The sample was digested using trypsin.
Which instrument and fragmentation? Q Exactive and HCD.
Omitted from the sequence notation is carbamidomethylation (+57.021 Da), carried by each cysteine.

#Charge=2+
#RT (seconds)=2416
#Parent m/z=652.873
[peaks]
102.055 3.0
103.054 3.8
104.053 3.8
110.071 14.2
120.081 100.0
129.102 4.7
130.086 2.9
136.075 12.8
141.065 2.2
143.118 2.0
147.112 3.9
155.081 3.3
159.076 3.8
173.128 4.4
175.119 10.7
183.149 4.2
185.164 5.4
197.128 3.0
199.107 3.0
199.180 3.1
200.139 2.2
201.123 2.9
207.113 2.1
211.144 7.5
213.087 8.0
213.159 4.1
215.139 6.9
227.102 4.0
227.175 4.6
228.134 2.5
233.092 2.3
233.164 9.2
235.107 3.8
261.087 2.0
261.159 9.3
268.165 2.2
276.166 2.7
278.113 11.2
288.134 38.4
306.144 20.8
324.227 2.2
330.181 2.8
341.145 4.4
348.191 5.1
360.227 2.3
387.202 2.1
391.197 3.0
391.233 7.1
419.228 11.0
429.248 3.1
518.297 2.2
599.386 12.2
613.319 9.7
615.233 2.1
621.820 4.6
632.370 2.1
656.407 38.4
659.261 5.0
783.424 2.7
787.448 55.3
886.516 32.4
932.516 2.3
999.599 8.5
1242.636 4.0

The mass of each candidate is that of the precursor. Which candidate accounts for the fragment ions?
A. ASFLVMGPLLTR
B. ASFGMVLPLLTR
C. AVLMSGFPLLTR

Answer: A
Tally of matched b and y ions: 11 for A, 6 for B and 3 for C.

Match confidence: near certain, 99%
Fragment assignments: {"immonium M": 104.053, "immonium F": 120.081, "b2-H2O": 141.065, "int GP": 155.081, "b2": 159.076, "y1": 175.119, "int PL-CO": 183.149, "int LV-CO": 185.164, "int LT-H2O": 197.128, "int LL-CO": 199.180, "int SF-CO": 207.113, "int PL": 211.144, "int LV": 213.159, "int LT": 215.139, "int LL": 227.175, "int FL-CO": 233.164, "int SF": 235.107, "int FL": 261.159, "int GPL": 268.165, "y2": 276.166, "b3-H2O": 288.134, "b3": 306.144, "int PLL": 324.227, "int SFL-H2O": 330.181, "int SFL": 348.191, "int FLV": 360.227, "a4": 391.233, "b4": 419.228, "b5": 518.297, "y5": 599.386, "y6": 656.407, "y7": 787.448, "y8": 886.516, "y9": 999.599}
Looks chimeric with: YNILLVPGTGFGLPGHFR, 3+, precursor 653.36. Ions: b2 278.113, b3 391.197, y5 613.319, y7 783.424, y12 1242.636